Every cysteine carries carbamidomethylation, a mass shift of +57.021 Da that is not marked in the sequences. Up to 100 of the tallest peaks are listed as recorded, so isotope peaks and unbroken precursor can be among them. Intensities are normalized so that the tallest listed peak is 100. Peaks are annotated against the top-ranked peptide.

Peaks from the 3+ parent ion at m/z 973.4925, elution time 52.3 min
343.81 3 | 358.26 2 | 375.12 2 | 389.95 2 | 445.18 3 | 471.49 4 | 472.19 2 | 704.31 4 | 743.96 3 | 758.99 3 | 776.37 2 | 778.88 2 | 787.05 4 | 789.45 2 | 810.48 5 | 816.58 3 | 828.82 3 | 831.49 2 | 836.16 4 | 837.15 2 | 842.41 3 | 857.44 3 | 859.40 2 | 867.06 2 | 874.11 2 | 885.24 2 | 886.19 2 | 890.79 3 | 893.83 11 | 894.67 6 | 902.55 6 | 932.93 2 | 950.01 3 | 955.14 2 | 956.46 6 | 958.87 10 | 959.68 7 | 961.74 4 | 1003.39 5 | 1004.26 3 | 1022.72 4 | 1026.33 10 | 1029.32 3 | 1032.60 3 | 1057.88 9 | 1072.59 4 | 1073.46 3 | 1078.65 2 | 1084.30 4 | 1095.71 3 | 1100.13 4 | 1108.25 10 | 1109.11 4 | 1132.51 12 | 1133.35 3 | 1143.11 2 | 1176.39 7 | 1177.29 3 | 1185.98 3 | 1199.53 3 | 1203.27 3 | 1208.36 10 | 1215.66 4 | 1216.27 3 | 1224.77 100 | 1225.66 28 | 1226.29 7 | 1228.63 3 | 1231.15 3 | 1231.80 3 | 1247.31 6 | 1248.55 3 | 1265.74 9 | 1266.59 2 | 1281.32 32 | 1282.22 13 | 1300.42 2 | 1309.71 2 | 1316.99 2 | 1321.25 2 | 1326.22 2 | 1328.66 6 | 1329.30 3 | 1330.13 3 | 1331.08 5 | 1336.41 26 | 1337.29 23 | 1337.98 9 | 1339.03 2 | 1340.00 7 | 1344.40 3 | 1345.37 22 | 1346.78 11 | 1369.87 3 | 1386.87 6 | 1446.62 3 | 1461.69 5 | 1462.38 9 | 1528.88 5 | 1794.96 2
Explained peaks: [(704.31, "y6"), (1003.39, "y9"), (1132.51, "y10"), (1346.78, "y12"), (1461.69, "y13"), (1026.33, "y18++"), (1224.77, "y22++"), (1281.32, "y23++"), (1345.37, "y24++"), (358.26, "b3"), (893.83, "b16++"), (958.87, "b17++"), (1072.59, "b19++"), (1108.25, "b20++"), (1208.36, "b22++"), (1265.74, "b23++"), (1330.13, "b24++"), (1386.87, "b25++"), (857.44, "y8-NH3"), (1328.66, "y12-H2O"), (1336.41, "y24-H2O++"), (1004.26, "y9 isotope"), (1133.35, "y10 isotope")]
Suggested sequence: TKQLPALDDEFAKDVDEEVASLDELK, 99%
PTMs: none
Calculated mass: 2917.4444 Da
Precursor mass error: +3.8 ppm
Intensity explained: 49%
Bonds covered: 14 of 25
Source protein: Trigger factor (tig, A0A2T5ILQ5)
Organism: Trichococcus patagoniensis
Stretches of unproven order: T1-K2, P5-D8, D9-K13, V15-D16, E18-V19, S21-L22

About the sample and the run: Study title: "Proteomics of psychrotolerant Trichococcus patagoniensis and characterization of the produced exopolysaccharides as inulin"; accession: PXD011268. The sample under study is from Trichococcus patagoniensis. Sample conditions: strain: DSM 18806T; material: cells; treatment: growth at 30 °C; extract: French press lysate, in-gel tryptic digest; fraction: gel slice a. The enzyme used for digestion was trypsin. Run on LTQ Orbitrap, fragmented with CID. Expect fragment mass errors of up to 0.5 m/z.